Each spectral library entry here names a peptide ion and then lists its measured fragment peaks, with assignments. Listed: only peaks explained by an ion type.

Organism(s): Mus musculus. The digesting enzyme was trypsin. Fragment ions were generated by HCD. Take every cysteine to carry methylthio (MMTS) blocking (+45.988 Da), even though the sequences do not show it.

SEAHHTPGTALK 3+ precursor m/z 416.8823
60.0451	338	a1
70.0658	484	immonium P
74.0607	688	y1^2
84.0450	340	immonium E-18
84.0814	754	immonium K-17
86.0971	724	immonium L/I
102.0554	595	immonium E
110.0717	999	immonium H
129.1025	985	y1-18
130.0864	571	y1-17
147.1129	752	y1
189.0871	678	a2
199.0716	81	b2-18
217.0826	359	b2
256.1289	70	int(TPG)
293.6814	280	y6^2
327.1674	106	int(PGTA)
403.7294	97	y8-18^2
450.7011	87	b9-18^2
481.2659	77	y9^2
489.3023	85	y5
562.2382	64	b5
586.3570	302	y6
Conf.: 0.99

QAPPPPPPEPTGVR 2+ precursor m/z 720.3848
101.0713	14	a1
141.1020	39	int(AP-28)
167.1178	50	int(PP-28)
169.0968	34	int(AP)
172.1080	30	a2
175.1188	31	y1
182.0923	13	b2-18
195.1127	169	int(PP)
200.1026	36	b2
227.1025	37	int(PE)
280.1289	80	b3-17
297.1552	87	b3
377.1812	28	b4-17
426.7319	187	y8^2
475.2582	287	y9^2
523.7849	825	y10^2
529.3087	37	y5
572.3137	527	y11^2
620.8374	999	y12^2
755.4037	37	y7
852.4562	140	y8
949.5132	182	y9
1046.5637	361	y10
1143.6185	163	y11
1240.6709	77	y12
Conf.: 0.99

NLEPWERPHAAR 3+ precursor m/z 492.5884
102.0552	27	immonium E
110.0715	32	immonium H
175.1189	103	y1
200.1393	307	a2
211.1076	64	b2-17
228.1342	141	b2
256.1438	17	int(PW-28)
284.1393	12	int(PW)
340.1501	18	b3-17
354.2064	55	y6^2
357.1764	72	b3
373.8645	129	y9^3
391.2177	19	int(RPH)
418.7281	40	y7^2
511.7669	62	y8^2
551.3036	42	y5
551.7812	63	y9-17^2
560.2937	999	y9^2
569.2842	13	int(PWER)
615.8098	145	b10^2
624.8152	297	y10^2
681.3577	36	y11^2
819.4235	17	y7-17
Conf.: 0.99

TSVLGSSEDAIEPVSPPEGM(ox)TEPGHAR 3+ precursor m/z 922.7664
157.0966	42	int(SP-28)
161.0916	51	a2
169.1328	52	int(PV-28)
171.0757	71	b2-18
175.1189	73	y1
185.0914	56	int(SP)
189.0868	126	b2
197.1277	68	int(PV)
246.1556	42	y2
266.1490	47	int(PVS-18)
270.1448	498	b3-18
284.1604	111	int(PVS)
288.1555	290	b3
300.1550	58	int(DAI)
401.2382	47	b4
537.2890	370	y5
567.2693	48	y11-64^2
599.2684	129	y11^2
615.7968	395	y12-64^2
647.7958	999	y12^2
666.3294	60	y6
691.3118	134	y13^2
767.3799	75	y7
780.3641	61	y15-18^2
789.3718	94	y15^2
789.8727	107	y15^2 13C
844.8881	44	y16-18^2
907.4400	59	y9-64
914.4109	46	y8
929.4197	67	b10-18
947.4286	69	b10
971.4373	114	y9
1060.5117	42	b11
1133.5349	187	y11-64
1171.5420	71	b12-18
1183.5286	57	y23^2
1197.5325	247	y11
1230.5863	323	y12-64
1294.5848	565	y12
1317.6176	124	y13-64
1381.6129	200	y13
1480.6765	43	y14
1513.7372	243	y15-64
1577.7360	340	y15
1706.7755	105	y16
Conf.: 0.99

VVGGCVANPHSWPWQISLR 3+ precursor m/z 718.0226
101.0710	18	immonium Q
110.0714	39	immonium H
171.1491	999	a2
173.1279	43	int(IS-28)
175.1190	104	y1
199.1440	256	b2
201.1228	46	int(IS)
207.1233	19	int(PH-28)
235.1189	100	int(PH)
256.1646	20	b3
264.0462	73	int(GGC)
283.1408	18	int(ANP)
322.1502	44	int(PHS)
358.2077	17	y3-17
363.1143	55	int(VGGC)
375.2334	54	y3
434.1521	44	int(CVAN)
488.3176	48	y4
616.3739	40	y5
646.3359	39	y10-18^2
655.3423	82	y10^2
694.8645	58	y11-18^2
703.8691	152	y11^2
796.4097	61	y13^2
802.4540	18	y6
899.5087	464	y7
948.9532	20	y16^2
968.4615	21	y17-18^2
968.9525	91	y17-17^2
977.4634	315	y17^2
1026.9949	45	y18^2
1085.5864	215	y8
1154.6077	19	y9-18
1155.5983	22	y9-17
1172.6201	298	y9
1309.6818	88	y10
1406.7316	314	y11
Conf.: 0.99